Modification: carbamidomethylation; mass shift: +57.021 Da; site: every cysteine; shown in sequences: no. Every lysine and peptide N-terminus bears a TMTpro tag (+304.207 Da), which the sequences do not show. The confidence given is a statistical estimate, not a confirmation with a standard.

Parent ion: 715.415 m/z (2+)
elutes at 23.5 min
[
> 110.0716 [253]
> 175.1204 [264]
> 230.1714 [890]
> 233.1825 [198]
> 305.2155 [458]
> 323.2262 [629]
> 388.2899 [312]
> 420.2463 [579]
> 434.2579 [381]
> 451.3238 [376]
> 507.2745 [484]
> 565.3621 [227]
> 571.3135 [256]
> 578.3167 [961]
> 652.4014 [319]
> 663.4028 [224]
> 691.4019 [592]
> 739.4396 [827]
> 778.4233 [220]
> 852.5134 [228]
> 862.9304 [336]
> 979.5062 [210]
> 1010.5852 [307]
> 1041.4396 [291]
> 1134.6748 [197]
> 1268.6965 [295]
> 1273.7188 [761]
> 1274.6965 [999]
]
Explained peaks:
451.3238  y1 +K
565.3621  y2 +N
652.4014  y3 +S
739.4396  y4 +S
852.5134  y5 +I
1010.5852  y7 +SA
420.2463  b1 +D
507.2745  b2 +S
578.3167  b3 +A
691.4019  b4 +I
778.4233  b5 +S
979.5062  b7 +SN
663.4028  a4
305.2155  tag ion
Ranking:
1. DSAISSNK, 0.99
Theoretical neutral mass: 1428.8070 Da; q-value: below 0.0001

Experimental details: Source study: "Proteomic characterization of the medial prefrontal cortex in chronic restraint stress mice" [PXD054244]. The origin of the sample is Mus musculus. Experimental condition: material: medial prefrontal cortex. Digestion enzyme: trypsin. Acquisition instrument: Orbitrap Fusion Lumos.